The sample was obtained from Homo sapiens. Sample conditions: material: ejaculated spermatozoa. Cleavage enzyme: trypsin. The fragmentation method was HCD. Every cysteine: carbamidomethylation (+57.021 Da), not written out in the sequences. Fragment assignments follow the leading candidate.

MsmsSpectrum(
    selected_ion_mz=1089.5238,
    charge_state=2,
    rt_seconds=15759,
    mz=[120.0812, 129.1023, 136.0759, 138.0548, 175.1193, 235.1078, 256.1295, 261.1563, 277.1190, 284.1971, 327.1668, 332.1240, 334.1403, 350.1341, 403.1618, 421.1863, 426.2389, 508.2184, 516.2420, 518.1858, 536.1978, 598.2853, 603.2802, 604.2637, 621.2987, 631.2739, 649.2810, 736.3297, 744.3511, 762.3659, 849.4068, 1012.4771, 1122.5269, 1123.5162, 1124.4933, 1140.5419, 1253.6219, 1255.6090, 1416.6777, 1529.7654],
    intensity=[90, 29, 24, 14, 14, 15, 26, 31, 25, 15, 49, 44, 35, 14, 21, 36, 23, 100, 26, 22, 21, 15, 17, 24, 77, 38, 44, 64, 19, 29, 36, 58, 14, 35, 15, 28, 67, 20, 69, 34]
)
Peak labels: 508.22 = y4 | 120.08 = immonium F | 621.30 = y5 | 1416.68 = y11 | 1253.62 = y10 | 736.33 = y6 | 1012.48 = y8 | 332.12 = b3-18 | 649.28 = b6 | 631.27 = b6-18 | 421.19 = y3 | 849.41 = y7 | 1123.52 = y9-17 | 334.14 = internal-FEG | 1529.77 = y12 | 261.16 = y2 | 762.37 = b7 | 129.10 = y1-18 | 1140.54 = y9 | 277.12 = internal-FE | 136.08 = immonium Y | 518.19 = b5-18 | 536.20 = b5 | 744.35 = b7-18 | 284.20 = internal-GLL | 235.11 = internal-SF | 350.13 = b3 | 1122.53 = y9-18
Peptide call: DSFEGLLYLQYLDLSCNK, 0.99
PTMs: only the fixed ones
Formula: C98H148N22O32S
Matched intensity: 81%
Bond coverage: 13 of 17
Protein: Leucine-rich repeat-containing protein 37B (LRRC37B, Q96QE4)
Location: 597-614
Organism: Homo sapiens
Neutral mass: 2177.033 Da
Order not shown by the fragments: D1-F3, E4-G5, N17-K18